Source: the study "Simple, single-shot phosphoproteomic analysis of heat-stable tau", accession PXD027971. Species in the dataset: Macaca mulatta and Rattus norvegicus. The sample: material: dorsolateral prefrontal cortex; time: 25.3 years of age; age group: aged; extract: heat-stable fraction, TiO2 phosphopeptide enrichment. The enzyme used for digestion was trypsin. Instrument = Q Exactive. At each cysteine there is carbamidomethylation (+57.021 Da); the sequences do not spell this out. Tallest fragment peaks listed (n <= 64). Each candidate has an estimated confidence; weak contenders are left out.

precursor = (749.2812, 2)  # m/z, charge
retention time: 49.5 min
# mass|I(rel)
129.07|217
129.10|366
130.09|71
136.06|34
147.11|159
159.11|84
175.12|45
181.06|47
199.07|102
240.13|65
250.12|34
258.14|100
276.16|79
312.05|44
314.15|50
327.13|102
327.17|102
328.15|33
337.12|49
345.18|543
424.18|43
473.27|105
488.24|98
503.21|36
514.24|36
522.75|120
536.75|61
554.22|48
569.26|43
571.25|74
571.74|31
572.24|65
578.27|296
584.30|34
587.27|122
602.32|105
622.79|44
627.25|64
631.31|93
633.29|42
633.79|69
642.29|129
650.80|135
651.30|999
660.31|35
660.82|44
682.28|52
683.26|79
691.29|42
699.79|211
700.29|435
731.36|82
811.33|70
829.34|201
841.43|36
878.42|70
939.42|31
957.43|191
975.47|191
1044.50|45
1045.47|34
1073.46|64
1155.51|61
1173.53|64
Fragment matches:
147.11	y1
276.16	y2
571.25	y4
700.29	y5
829.34	y6
1073.46	y8
129.07	b2
129.10	y1-H2O
130.09	y1-NH3
258.14	y2-H2O
345.18	y3-H3PO4
473.27	y4-H3PO4
554.22	y4-NH3
602.32	y5-H3PO4
682.28	y5-H2O
683.26	y5-NH3
731.36	y6-H3PO4
811.33	y6-H2O
878.42	y7-H3PO4
975.47	y8-H3PO4
488.24	y8-H3PO4++
571.74	y9-H3PO4++
327.13	b4-H3PO4
424.18	b5-H3PO4
957.43	b9-H3PO4
503.21	PFEE internal
631.31	PFEEK internal
Best candidate: GAES(ph)PFEEKS(ph)EK
Probability correct: 0.99
Molecular formula: C57H90N14O29P2 | Precursor mass error: +0.3 ppm | Bond coverage: 7 of 11 | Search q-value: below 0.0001 | Measured neutral mass: 1496.548 Da